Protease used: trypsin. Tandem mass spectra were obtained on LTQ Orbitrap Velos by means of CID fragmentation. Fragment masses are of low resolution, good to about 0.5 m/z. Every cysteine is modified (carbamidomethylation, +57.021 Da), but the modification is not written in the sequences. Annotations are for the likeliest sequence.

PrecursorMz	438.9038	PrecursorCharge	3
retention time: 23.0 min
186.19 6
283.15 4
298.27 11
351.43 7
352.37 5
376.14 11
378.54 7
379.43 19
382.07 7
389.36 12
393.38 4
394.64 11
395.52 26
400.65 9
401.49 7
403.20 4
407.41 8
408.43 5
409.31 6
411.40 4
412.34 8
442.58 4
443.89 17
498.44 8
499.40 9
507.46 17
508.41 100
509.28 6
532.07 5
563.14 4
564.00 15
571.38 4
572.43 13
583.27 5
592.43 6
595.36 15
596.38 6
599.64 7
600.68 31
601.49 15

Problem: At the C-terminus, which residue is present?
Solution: R (arginine).

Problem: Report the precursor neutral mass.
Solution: With 1.00728 as the proton mass, (m/z − 1.00728) × 3 = 1313.690 Da.

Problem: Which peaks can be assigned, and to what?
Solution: 351.43 is y3 +VAR[+6.0201] | 498.44 is y4 +F | 595.36 is y5 +P | 298.27 is y5²⁺ | 379.43 is y6²⁺ +R[+6.0201] | 443.89 is y7²⁺ +E | 508.41 is y8²⁺ +E | 572.43 is y9²⁺ +Q | 600.68 is y10²⁺ +G | 409.31 is b8²⁺ | 499.40 is y8-H2O²⁺ | 596.38 is y5 M+1

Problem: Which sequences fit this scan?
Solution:
#1 GGGQEER[+6.0201]PFVAR[+6.0201] 99%

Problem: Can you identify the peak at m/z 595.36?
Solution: Peak at m/z 595.36, assigned y5: the last 5 residues (PFVAR), charge 1+.

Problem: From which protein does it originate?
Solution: Ketosamine-3-kinase (FN3KRP, Q9HA64), residues 131 to 142.